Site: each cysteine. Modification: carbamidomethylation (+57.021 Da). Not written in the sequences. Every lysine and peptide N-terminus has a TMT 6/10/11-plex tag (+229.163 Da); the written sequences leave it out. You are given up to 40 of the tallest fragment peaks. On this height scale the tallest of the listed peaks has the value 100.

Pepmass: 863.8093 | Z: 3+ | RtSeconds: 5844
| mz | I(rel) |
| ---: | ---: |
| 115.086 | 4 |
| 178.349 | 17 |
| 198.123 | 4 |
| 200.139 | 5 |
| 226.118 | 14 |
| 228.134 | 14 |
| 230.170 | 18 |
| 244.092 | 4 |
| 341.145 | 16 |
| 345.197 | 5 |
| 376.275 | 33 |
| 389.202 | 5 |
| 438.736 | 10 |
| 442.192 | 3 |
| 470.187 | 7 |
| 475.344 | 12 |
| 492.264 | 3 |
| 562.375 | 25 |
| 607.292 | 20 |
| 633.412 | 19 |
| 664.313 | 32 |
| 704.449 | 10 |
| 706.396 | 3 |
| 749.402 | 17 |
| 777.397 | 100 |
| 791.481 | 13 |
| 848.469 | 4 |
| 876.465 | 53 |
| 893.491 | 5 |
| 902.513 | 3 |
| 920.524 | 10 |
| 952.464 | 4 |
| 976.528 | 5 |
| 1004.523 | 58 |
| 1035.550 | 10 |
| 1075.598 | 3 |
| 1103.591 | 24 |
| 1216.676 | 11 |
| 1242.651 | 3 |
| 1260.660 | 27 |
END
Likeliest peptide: DFDGLVQVIIPQDESAASVK, 99%
Elemental formula: C110[13C]8H191N25[15N]2O37
Precursor error: -1.6 ppm
Explained intensity: 92%
Bond coverage: 18 of 19
Species: Homo sapiens
Order not shown by the fragments: P11-Q12
Peak identities: 198.123 = internal PQ-CO; 200.139 = internal VQ-CO; 226.118 = internal PQ; 228.134 = internal VQ; 230.170 = cleaved tag; 244.092 = internal QD; 341.145 = internal PQD; 345.197 = b(1)+; 376.275 = y(1)+; 470.187 = internal PQDE; 475.344 = y(2)+; 492.264 = b(2)+; 562.375 = y(3)+; 607.292 = b(3)+; 633.412 = y(4)+; 664.313 = b(4)+; 704.449 = y(5)+; 749.402 = a(5)+; 777.397 = b(5)+; 791.481 = y(6)+; 848.469 = y(14)-H2O++; 876.465 = b(6)+; 902.513 = y(7)-H2O+; 920.524 = y(7)+; 976.528 = a(7)+; 1004.523 = b(7)+; 1035.550 = y(8)+; 1075.598 = a(8)+; 1103.591 = b(8)+; 1216.676 = b(9)+; 1242.651 = y(10)-H2O+; 1260.660 = y(10)+

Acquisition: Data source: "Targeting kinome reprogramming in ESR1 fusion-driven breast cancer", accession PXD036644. Species in the dataset: Homo sapiens and Mus musculus. Experimental condition: material: patient-derived xenograft tumor; clinical group: ER-positive breast cancer; fraction: 05. Digestion was done with trypsin. Fragmentation was carried out by HCD, with LTQ Orbitrap as the instrument.